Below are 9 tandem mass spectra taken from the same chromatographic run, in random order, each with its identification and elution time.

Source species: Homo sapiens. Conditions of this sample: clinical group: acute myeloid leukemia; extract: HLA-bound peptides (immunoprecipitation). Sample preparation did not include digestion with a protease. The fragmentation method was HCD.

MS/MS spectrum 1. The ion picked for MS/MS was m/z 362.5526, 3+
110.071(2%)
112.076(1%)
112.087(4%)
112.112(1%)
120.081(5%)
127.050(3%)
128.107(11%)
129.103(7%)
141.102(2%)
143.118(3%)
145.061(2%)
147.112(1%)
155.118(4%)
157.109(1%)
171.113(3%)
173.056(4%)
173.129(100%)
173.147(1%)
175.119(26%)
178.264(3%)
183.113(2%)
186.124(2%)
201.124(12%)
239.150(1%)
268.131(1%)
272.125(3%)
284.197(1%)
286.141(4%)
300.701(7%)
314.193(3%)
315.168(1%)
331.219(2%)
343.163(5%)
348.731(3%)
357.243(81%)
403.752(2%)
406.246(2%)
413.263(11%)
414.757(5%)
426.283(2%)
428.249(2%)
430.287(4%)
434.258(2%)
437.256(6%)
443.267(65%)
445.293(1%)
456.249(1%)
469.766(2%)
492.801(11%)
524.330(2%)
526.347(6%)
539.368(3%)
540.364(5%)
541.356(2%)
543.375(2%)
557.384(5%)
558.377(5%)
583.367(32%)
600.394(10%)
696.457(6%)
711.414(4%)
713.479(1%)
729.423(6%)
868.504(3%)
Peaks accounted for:
175.119: y(1) +R
331.219: y(2) +R
430.287: y(3) +V
543.375: y(4) +I
600.394: y(5) +G
300.701: y(5)++
713.479: y(6) +L
357.243: y(6)++
414.757: y(7)++ +D
443.267: y(8)++ +G
492.801: y(9)++ +V
201.124: b(2) +TV
157.109: y(1)-H2O
314.193: y(2)-NH3
413.263: y(3)-NH3
526.347: y(4)-NH3
583.367: y(5)-NH3
696.457: y(6)-NH3
348.731: y(6)-NH3++
406.246: y(7)-NH3++
868.504: y(8)-NH3
434.258: y(8)-H2O++
183.113: b(2)-H2O
173.129: a(2)
143.118: int LG-CO
145.061: int GD-CO
171.113: int LG
173.056: int GD
272.125: int VGD
284.197: int LGI
286.141: int GDL
343.163: int GDLG
426.283: int GIVR
112.087: R-NH3 immonium
Putative peptide: TVGDLGIVRR
Conf.: confident
Retention time: 47.7 min

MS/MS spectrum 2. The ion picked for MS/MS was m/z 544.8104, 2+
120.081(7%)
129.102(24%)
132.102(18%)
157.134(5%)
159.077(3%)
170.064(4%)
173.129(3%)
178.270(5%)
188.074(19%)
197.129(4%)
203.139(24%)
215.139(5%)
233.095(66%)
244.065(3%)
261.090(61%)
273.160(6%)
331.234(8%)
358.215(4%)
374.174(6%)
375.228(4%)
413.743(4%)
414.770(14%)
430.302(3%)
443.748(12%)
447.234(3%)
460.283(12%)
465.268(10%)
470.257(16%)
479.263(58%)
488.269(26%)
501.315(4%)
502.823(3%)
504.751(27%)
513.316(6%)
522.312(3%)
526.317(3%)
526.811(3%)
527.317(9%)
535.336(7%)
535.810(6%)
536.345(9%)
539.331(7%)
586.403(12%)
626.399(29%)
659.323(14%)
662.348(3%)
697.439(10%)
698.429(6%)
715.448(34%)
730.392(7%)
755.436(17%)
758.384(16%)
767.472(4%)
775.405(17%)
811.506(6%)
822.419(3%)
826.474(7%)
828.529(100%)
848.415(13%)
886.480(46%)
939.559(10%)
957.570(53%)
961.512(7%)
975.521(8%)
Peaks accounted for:
132.102: y(1) +L
203.139: y(2) +A
331.234: y(3) +K
430.302: y(4) +V
586.403: y(5) +R
715.448: y(6) +E
828.529: y(7) +L
414.770: y(7)++
957.570: y(8) +E
261.090: b(2) +ME
374.174: b(3) +L
659.323: b(5) +ER
758.384: b(6) +V
886.480: b(7) +K
443.748: b(7)++
479.263: b(8)++ +A
697.439: y(6)-H2O
811.506: y(7)-NH3
939.559: y(8)-H2O
470.257: b(8)-H2O++
233.095: a(2)
730.392: a(6)
535.810: precursor-H2O++
513.316: int ERVK
Putative peptide: MELERVKAL
Conf.: confident
Retention time: 56.3 min

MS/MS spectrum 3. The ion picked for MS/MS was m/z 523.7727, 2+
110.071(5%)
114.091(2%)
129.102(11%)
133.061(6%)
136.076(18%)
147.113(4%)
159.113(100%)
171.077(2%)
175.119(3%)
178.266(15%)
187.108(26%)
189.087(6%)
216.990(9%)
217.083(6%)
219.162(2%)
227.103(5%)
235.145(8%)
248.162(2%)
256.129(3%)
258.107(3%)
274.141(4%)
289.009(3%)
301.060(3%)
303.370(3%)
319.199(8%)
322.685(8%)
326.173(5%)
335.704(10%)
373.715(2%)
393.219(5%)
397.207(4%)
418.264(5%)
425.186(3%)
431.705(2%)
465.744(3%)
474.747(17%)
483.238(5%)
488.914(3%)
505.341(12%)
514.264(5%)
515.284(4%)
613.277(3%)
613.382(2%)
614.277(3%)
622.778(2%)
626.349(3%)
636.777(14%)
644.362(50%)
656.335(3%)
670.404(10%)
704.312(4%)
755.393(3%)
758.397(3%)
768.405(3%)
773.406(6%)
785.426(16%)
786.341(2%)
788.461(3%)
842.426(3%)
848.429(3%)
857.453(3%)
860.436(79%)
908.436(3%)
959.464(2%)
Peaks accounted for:
147.113: y(1) +K
248.162: y(2) +T
319.199: y(3) +A
418.264: y(4) +V
644.362: y(6) +PE
322.685: y(6)++
773.406: y(7) +E
860.436: y(8) +S
187.108: b(2) +SV
274.141: b(3) +S
129.102: y(1)-H2O
626.349: y(6)-H2O
755.393: y(7)-H2O
842.426: y(8)-H2O
256.129: b(3)-H2O
159.113: a(2)
189.087: int SE-CO
217.083: int SE
227.103: int EP
326.173: int PEV
397.207: int PEVA
Putative peptide: SVSEPEVATK
Conf.: confident
Retention time: 30.5 min

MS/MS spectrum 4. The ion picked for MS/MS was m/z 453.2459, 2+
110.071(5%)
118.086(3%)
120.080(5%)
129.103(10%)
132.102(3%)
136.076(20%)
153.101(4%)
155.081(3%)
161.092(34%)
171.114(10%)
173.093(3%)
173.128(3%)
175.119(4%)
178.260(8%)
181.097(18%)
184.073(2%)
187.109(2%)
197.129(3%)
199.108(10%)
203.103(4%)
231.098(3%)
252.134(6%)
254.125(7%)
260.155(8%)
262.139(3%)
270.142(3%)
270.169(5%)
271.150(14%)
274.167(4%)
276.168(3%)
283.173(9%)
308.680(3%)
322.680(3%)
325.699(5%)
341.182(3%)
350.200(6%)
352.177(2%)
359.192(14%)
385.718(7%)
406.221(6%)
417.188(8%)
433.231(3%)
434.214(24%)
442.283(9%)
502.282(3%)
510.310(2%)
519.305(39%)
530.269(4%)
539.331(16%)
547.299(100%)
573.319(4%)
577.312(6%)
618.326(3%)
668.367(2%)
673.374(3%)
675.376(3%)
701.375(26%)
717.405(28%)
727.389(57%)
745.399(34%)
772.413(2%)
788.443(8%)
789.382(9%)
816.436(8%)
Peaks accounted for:
161.092: y(2) +AA
262.139: y(3) +T
359.192: y(4) +P
271.150: b(2) +NR
434.214: b(3) +Y
547.299: b(4) +I
322.680: b(5)++ +P
745.399: b(6) +T
816.436: b(7) +A
341.182: y(4)-H2O
254.125: b(2)-NH3
417.188: b(3)-NH3
530.269: b(4)-NH3
727.389: b(6)-H2O
406.221: a(3)
519.305: a(4)
717.405: a(6)
788.443: a(7)
155.081: int TA-H2O
171.114: int PT-CO
173.093: int TA
181.097: int PT-H2O
199.108: int PT
136.076: Y immonium
Putative peptide: NRYIPTAA
Conf.: confident
Retention time: 44.4 min

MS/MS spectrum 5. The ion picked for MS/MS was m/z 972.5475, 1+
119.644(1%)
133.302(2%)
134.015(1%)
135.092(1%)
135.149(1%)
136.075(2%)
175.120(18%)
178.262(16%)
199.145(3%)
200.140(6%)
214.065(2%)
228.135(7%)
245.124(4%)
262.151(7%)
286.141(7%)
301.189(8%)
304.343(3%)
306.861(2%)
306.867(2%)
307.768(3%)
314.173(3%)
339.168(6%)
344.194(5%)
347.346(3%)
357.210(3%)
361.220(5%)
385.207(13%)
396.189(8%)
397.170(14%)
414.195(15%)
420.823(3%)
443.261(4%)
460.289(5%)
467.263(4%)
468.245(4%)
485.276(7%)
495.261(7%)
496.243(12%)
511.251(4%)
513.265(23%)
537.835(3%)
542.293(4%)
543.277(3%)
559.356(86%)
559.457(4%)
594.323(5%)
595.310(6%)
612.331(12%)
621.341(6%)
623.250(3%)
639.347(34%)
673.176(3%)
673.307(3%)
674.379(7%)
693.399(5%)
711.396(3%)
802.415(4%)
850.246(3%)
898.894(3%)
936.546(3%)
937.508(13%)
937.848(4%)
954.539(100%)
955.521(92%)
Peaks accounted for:
175.120: y(1) +R
262.151: y(2) +S
361.220: y(3) +V
460.289: y(4) +V
559.356: y(5) +V
674.379: y(6) +D
228.135: b(2) +QV
414.195: b(4) +AD
513.265: b(5) +V
612.331: b(6) +V
711.396: b(7) +V
443.261: y(4)-NH3
396.189: b(4)-H2O
397.170: b(4)-NH3
495.261: b(5)-H2O
496.243: b(5)-NH3
594.323: b(6)-H2O
595.310: b(6)-NH3
693.399: b(7)-H2O
200.140: a(2)
485.276: a(5)
954.539: precursor-H2O
955.521: precursor-NH3
199.145: int VV
286.141: int VAD
314.173: int DVV
385.207: int VADV
Putative peptide: QVADVVVSR
Conf.: confident
Retention time: 39.8 min

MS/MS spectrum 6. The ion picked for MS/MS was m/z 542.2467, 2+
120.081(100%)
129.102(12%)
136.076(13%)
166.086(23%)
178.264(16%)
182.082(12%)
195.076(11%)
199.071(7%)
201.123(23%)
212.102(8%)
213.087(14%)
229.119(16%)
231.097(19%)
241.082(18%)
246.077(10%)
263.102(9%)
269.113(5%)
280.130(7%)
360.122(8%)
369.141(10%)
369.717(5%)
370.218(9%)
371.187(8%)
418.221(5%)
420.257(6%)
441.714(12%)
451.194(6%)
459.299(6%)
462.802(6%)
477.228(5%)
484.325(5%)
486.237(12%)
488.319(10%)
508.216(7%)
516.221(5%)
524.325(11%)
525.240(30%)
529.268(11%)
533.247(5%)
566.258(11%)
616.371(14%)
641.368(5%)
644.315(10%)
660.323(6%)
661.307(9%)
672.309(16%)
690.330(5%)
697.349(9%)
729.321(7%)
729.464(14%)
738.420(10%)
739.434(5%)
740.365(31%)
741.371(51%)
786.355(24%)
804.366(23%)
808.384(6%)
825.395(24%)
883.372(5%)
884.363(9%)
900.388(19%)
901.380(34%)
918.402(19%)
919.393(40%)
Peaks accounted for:
166.086: y(1) +F
280.130: y(2) +N
697.349: y(5) +RFN
825.395: y(6) +Q
690.330: b(5)
804.366: b(6) +N
918.402: b(7) +N
263.102: y(2)-NH3
808.384: y(6)-NH3
241.082: b(2)-H2O
369.141: b(3)-H2O
525.240: b(4)-H2O
672.309: b(5)-H2O
786.355: b(6)-H2O
900.388: b(7)-H2O
901.380: b(7)-NH3
451.194: b(7)-NH3++
231.097: a(2)
533.247: precursor-H2O++
418.221: int RFN
120.081: F immonium
Putative peptide: EEQRFNNF
Conf.: confident
Retention time: 51.0 min

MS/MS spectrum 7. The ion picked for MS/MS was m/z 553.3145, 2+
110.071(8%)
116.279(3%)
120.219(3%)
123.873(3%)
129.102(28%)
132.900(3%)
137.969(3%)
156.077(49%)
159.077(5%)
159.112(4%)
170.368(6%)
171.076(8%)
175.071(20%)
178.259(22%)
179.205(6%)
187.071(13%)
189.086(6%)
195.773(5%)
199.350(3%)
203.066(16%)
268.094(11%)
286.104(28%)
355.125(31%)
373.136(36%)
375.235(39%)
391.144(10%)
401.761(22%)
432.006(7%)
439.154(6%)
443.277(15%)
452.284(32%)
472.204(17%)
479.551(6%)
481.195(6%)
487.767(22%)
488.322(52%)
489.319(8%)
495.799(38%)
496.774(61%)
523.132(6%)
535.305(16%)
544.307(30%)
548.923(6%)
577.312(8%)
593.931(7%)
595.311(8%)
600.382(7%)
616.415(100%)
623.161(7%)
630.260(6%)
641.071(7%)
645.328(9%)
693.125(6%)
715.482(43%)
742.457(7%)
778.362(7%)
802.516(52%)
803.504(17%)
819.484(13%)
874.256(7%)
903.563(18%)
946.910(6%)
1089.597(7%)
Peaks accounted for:
375.235: y(3) +SRL
488.322: y(4) +I
616.415: y(5) +K
715.482: y(6) +V
802.516: y(7) +S
401.761: y(7)++
903.563: y(8) +T
452.284: y(8)++
495.799: y(9)++ +S
203.066: b(2) +DS
391.144: b(4) +TS
487.767: b(9)++
443.277: y(8)-H2O++
286.104: b(3)-H2O
373.136: b(4)-H2O
472.204: b(5)-H2O
175.071: a(2)
544.307: precursor-H2O++
171.076: int ST-H2O
189.086: int ST
Putative peptide: DSTSVKISRL
Conf.: confident
Retention time: 46.9 min

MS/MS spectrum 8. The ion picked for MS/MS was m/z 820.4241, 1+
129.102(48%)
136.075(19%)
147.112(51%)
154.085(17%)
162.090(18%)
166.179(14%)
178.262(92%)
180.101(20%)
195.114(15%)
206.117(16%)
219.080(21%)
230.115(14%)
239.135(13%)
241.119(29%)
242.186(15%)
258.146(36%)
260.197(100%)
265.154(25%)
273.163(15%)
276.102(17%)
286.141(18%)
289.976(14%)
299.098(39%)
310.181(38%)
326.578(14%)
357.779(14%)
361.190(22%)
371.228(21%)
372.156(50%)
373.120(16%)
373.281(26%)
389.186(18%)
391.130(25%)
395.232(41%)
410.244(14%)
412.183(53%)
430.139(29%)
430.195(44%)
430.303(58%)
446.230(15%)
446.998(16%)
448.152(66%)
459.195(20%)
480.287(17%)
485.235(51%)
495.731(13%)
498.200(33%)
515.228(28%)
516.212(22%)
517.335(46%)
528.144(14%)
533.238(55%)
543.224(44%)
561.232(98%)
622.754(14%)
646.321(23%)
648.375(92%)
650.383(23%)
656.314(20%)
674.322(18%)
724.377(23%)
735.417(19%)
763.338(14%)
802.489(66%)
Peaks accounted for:
147.112: y(1) +K
260.197: y(2) +L
373.281: y(3) +L
430.303: y(4) +G
517.335: y(5) +S
648.375: y(6) +M
391.130: b(4)
448.152: b(5) +G
561.232: b(6) +L
674.322: b(7) +L
129.102: y(1)-H2O
242.186: y(2)-H2O
373.120: b(4)-H2O
430.139: b(5)-H2O
543.224: b(6)-H2O
656.314: b(7)-H2O
276.102: a(3)
533.238: a(6)
646.321: a(7)
258.146: int SGL
371.228: int SGLL
389.186: int MSGL
Putative peptide: GDMSGLLK
Conf.: confident
Retention time: 58.3 min

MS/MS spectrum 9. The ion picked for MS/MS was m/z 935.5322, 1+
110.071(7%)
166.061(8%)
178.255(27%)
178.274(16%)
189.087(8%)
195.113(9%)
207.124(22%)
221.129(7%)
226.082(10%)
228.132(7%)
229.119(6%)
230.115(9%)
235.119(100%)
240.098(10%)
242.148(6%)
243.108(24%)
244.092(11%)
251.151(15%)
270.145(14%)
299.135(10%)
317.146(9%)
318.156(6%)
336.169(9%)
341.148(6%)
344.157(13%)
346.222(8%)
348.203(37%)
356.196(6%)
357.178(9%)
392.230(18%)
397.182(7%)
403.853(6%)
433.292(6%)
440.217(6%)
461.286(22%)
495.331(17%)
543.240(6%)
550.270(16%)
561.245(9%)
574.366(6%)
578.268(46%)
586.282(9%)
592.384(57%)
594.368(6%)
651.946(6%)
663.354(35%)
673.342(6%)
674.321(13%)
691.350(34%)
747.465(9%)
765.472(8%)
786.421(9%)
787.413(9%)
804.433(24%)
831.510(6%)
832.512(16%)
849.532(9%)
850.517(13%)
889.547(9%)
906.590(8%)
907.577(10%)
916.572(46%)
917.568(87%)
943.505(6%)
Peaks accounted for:
495.331: y(4)
592.384: y(5) +P
243.108: b(2) +NQ
344.157: b(3) +T
578.268: b(5) +PH
691.350: b(6) +L
804.433: b(7) +L
561.245: b(5)-NH3
673.342: b(6)-H2O
674.321: b(6)-NH3
786.421: b(7)-H2O
787.413: b(7)-NH3
550.270: a(5)
663.354: a(6)
318.156: int TPH-H2O
336.169: int TPH
348.203: int PHL
461.286: int PHLL
110.071: H immonium
Putative peptide: NQTPHLLL
Conf.: confident
Retention time: 70.2 min